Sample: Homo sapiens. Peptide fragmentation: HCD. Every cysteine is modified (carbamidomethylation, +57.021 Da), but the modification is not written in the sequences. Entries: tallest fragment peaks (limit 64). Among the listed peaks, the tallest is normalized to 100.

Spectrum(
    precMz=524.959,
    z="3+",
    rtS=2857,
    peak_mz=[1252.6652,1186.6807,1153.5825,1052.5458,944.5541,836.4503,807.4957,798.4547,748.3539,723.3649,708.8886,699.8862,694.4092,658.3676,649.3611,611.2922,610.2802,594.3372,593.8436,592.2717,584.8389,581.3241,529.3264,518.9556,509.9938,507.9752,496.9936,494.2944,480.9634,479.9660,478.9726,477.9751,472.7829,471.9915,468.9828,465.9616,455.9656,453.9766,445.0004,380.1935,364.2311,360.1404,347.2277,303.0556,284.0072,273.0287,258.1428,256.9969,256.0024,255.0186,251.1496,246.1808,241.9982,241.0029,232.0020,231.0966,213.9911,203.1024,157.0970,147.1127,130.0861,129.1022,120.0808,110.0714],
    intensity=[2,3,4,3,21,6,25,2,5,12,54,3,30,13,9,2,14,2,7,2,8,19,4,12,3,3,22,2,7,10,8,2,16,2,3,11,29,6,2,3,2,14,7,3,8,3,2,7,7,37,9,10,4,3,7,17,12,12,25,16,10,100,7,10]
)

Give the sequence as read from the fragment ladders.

At charge 3+, a precursor m/z of 524.959 gives a neutral mass of 1571.855 Da.

y series from the C-terminal end, starting value H2O + H+ (19.018):
y1 147.1127: +128.0949 = K
y2 246.1808: +99.0681 = V
y3 347.2277: +101.0469 = T
y4 494.2944: +147.0667 = F
y5 581.3241: +87.0297 = S
y6 694.4092: +113.0851 = L/I
y7 807.4957: +113.0865 = L/I
y8 944.5541: +137.0584 = H
y10 1186.6807: +242.1266 = a gap consistent with E + L/I, or K + N
What remains between the final y ion and the whole peptide (MH+)? 386.18 = residues not identified by this step

b fragments, read from the N-terminus, starting with one proton (1.007):
b? 157.0970: +156.0897 = a gap consistent with R, or G + V
b? 258.1428: +101.0458 = T

b 258.1428 plus y 1186.6807 differs from the neutral mass plus two protons by 129.05 = E

Putting the steps together: [156.0897]TE[242.1266]HLLSFTVK. This is not a full sequence. L stands for leucine or isoleucine, which have the same mass.

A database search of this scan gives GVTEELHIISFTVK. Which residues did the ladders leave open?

- GV: calculated 156.090, observed 156.0897
- EL: calculated 242.127, observed 242.1266
Whole peptide: calculated 1571.856 Da, measured 1571.855.

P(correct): 0.99
Fragment ions: 147.1127 -> y1 | 246.1808 -> y2 | 347.2277 -> y3 | 494.2944 -> y4 | 581.3241 -> y5 | 694.4092 -> y6 | 807.4957 -> y7 | 944.5541 -> y8 | 472.7829 -> y8^2+ | 529.3264 -> y9^2+ | 1186.6807 -> y10 | 593.8436 -> y10^2+ | 658.3676 -> y11^2+ | 708.8886 -> y12^2+ | 157.0970 -> b2 | 258.1428 -> b3 | 130.0861 -> y1-NH3 | 584.8389 -> y10-H2O^2+ | 649.3611 -> y11-H2O^2+ | 699.8862 -> y12-H2O^2+ | 748.3539 -> b7-H2O | 129.1022 -> a2 | 518.9556 -> parent-H2O^3+ | 203.1024 -> int. TE-CO | 231.0966 -> int. TE | 251.1496 -> int. LH | 360.1404 -> int. TEE | 364.2311 -> int. LHI | 380.1935 -> int. ELH | 110.0714 -> immonium H | 120.0808 -> immonium F